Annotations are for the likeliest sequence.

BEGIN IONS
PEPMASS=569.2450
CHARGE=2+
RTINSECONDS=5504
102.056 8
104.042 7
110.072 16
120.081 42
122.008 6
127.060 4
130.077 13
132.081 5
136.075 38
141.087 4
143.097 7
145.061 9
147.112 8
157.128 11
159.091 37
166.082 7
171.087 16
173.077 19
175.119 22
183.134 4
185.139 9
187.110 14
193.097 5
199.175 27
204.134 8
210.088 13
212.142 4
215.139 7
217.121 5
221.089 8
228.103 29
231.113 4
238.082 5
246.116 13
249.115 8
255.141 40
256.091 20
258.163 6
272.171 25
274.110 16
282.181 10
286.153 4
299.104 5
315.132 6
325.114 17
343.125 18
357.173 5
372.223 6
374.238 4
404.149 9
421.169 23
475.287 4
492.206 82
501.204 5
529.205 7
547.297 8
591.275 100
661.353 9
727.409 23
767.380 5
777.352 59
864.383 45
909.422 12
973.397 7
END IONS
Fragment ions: {"y1 +R": 175.119, "y2 +P": 272.171, "y3 +C(+45.99)": 421.169, "y4 +A": 492.206, "y5 +V": 591.275, "y6 +W": 777.352, "y7 +S": 864.383, "b3-H2O": 256.091, "b4-H2O": 343.125, "b5-H2O": 529.205, "a2": 145.061, "int. WV-CO": 258.163, "int. WV": 286.153, "imm W": 159.091}
Proposed peptide: DGTSWVAC(+45.99)PR [99%]
Elemental formula: C47H72N14O15S2 | Mass error: +1.0 ppm | Share of listed intensity explained: 45% | Backbone bonds with an ion: 7 of 9 | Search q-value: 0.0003 | Protein match: Ovoinhibitor (SPINK5, P10184) | Species: Gallus gallus

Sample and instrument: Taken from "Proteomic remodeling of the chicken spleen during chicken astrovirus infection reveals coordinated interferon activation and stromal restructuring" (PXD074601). The sample material stems from Gallus gallus. The sample: strain: specific-pathogen-free White Leghorn; material: spleen; time: 4 days post-infection. The enzyme used for digestion was trypsin. The instrument was Q Exactive.